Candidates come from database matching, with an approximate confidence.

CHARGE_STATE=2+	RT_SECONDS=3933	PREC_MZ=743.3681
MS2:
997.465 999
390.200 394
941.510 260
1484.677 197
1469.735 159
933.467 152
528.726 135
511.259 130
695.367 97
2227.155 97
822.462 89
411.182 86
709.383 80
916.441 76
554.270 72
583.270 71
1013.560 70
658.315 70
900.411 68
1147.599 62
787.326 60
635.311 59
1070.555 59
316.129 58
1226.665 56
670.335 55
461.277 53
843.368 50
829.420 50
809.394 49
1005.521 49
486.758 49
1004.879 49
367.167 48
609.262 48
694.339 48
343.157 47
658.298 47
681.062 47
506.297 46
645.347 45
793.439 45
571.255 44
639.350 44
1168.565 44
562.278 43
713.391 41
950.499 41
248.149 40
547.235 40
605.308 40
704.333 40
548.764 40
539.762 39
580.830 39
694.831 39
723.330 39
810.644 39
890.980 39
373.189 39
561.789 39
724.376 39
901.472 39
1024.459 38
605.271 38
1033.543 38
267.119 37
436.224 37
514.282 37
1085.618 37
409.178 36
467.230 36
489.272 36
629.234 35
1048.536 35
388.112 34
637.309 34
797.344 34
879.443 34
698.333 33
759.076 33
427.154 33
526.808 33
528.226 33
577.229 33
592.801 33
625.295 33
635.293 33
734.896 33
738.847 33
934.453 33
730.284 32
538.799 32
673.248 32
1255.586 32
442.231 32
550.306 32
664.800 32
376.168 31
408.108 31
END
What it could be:
1. IEFVPLESYNM[Oxidation]K | very strong, 98%
Calculated monoisotopic mass: 1484.7221 Da
Intensity explained: 30%
Bonds covered: 6 of 11
Protein: Nidogen 1 (NID1, A0A674A8M5)
Position in protein: 919-930
Precursor neutral mass: 1484.722 Da
Annotation:
390.200: b3
461.277: a4
489.272: b4
539.762: y9-H2O++
548.764: y9++
571.255: y4
658.298: y5
723.330: y6-CH4SO
787.326: y6
900.411: y7
933.467: y8-CH4SO
997.465: y8

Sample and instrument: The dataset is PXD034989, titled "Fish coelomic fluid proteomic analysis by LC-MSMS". Proteolysis: trypsin. Acquisition instrument: timsTOF Pro.